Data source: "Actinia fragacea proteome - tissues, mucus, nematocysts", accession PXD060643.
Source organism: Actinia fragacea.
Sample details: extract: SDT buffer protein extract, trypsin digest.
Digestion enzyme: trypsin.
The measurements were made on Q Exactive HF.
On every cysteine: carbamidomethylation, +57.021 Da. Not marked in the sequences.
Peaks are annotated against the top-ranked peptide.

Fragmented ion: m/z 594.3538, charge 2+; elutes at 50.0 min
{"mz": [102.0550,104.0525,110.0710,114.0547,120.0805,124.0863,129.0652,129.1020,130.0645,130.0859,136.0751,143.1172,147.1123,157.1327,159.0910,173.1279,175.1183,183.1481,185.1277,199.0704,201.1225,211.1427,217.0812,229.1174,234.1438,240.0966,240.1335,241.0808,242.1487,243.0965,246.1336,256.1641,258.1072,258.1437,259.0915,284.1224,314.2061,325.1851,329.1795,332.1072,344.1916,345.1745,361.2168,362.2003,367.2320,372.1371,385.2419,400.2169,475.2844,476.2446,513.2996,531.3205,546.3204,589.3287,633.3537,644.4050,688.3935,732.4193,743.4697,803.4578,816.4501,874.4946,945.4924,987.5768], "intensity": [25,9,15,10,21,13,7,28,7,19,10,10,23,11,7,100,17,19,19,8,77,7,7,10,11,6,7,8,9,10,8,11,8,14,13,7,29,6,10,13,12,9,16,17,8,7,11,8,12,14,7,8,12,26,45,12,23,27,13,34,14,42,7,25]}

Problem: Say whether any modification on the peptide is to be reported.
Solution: None.

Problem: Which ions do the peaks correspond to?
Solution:
129.1020	y1-H2O+
130.0859	y1-NH3+
147.1123	y1+
157.1327	int(LA-CO)
173.1279	a2+
185.1277	int(LA)
201.1225	b2+
234.1438	y2+
240.1335	int(AVS-H2O)
242.1487	int(IQ)
256.1641	int(LAA)
258.1437	int(AVS)
314.2061	b3+
329.1795	int(IQS)
344.1916	y3-H2O+
345.1745	y3-NH3+
362.2003	y3+
367.2320	b4-H2O+
385.2419	b4+
400.2169	int(SAIQ)
475.2844	y4+
546.3204	y5+
633.3537	y6+
732.4193	y7+
803.4578	y8+
874.4946	y9+
987.5768	y10+

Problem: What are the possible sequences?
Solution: SILAAVSAIQSK
Estimated confidence: near certain, 99%
Next best: none